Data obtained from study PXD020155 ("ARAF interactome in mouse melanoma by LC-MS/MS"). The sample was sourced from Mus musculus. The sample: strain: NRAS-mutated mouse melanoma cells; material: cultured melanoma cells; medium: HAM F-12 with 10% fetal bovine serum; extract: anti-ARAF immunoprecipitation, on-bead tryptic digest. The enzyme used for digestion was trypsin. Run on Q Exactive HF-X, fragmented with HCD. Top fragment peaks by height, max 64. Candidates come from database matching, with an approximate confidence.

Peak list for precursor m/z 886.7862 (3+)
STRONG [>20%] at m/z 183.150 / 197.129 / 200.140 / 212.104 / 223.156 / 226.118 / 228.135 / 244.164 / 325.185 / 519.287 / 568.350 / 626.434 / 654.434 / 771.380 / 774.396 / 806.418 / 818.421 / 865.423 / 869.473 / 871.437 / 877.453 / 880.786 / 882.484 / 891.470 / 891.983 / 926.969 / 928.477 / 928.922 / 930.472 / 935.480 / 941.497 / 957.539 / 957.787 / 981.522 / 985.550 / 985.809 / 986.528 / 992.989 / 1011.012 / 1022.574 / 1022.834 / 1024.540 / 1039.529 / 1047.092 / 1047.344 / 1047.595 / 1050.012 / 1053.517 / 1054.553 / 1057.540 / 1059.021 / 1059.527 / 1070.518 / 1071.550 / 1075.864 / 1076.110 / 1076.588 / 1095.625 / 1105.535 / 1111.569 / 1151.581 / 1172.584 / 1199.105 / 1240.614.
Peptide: ISRDRLSASSLTMESFAFLWAGGR (0.90)
Elemental formula: C117H184N34O35S
Calculated monoisotopic mass: 2657.3384 Da
Precursor mass error: -0.6 ppm
Matched intensity: 17%
Bond coverage: 7 of 23
Source protein: Heterogeneous nuclear ribonucleoprotein U (Hnrnpu, Q8VEK3)
Location: 277-300
Organism: Mus musculus
Precursor neutral mass: 2657.337 Da
Order not fixed by the main ion series: I1-R3, D4-S9, S10-M13, F18-R24
Explained peaks: b14^2+ = 774.396, y7 = 806.418, y16-H2O^2+ = 871.437, y8 = 877.453, p-H2O^3+ = 880.786, b8-NH3 = 882.484, b17^2+ = 926.969, b9 = 986.528, y9 = 1024.540, y10 = 1111.569, y21^2+ = 1151.581, y11 = 1240.614